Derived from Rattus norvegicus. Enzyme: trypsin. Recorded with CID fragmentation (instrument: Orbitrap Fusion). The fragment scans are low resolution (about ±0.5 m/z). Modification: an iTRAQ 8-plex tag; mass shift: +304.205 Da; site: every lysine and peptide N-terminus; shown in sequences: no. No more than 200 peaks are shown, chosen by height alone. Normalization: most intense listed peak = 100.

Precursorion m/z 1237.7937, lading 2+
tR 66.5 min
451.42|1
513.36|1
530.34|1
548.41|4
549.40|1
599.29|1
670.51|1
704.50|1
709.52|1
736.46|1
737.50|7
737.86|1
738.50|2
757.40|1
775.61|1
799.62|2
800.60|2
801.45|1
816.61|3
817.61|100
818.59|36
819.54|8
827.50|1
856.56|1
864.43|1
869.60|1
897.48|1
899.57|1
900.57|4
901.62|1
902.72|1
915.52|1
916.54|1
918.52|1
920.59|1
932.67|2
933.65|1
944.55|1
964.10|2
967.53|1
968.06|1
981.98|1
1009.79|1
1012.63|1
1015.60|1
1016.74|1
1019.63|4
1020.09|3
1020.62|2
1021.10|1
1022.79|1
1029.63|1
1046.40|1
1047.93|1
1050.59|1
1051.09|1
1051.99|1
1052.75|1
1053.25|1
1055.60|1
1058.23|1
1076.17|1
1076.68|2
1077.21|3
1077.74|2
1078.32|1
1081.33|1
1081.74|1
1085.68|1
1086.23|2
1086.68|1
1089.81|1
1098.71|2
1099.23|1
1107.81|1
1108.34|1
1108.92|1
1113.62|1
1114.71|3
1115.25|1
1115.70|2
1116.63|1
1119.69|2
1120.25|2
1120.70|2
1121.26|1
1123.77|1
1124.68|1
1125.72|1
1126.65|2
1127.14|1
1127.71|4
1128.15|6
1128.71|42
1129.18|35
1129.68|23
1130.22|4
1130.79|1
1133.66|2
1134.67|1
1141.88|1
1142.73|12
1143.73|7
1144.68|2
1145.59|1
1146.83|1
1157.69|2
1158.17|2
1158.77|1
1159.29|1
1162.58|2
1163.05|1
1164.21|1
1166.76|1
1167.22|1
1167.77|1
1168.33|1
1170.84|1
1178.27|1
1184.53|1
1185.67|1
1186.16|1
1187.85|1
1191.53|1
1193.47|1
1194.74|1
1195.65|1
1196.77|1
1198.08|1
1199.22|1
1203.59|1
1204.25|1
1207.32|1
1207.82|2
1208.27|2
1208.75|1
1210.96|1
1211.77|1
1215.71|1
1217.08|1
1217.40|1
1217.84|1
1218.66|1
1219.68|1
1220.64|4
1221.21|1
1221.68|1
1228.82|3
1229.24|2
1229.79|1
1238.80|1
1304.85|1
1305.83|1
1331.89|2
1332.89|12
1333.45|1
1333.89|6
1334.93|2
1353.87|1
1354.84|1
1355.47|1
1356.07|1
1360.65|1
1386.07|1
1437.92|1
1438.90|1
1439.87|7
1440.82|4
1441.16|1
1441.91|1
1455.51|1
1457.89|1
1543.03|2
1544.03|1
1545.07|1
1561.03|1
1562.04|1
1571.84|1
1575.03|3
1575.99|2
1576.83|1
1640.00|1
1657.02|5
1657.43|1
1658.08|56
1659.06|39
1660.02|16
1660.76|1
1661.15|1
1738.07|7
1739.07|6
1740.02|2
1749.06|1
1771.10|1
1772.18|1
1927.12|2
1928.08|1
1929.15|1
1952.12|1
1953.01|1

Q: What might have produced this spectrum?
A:
- KYKPLDLRPK - almost certain

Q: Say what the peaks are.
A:
  548.41 y2
  817.61 y4
  932.67 y5
  1142.73 y7
  1575.03 y8
  1738.07 y9
  737.50 b1
  900.57 b2
  1332.89 b3
  1543.03 b5
  1658.08 b6
  1927.12 b8
  1228.82 prec-H2O²⁺
  549.40 y2 isotope
  818.59 y4 isotope
  901.62 b2 isotope
  933.65 y5 isotope
  1143.73 y7 isotope
  1544.03 b5 isotope
  1575.99 y8 isotope
  1659.06 b6 isotope
  1739.07 y9 isotope
  1928.08 b8 isotope

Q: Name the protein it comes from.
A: Large ribosomal subunit protein uL29 (Rpl35, P17078), residues 77 to 86 (shared; other genes: 3).

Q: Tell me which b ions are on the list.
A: b1, b2, b3, b5, b6 and b8.

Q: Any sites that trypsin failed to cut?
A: n = 1; after K1.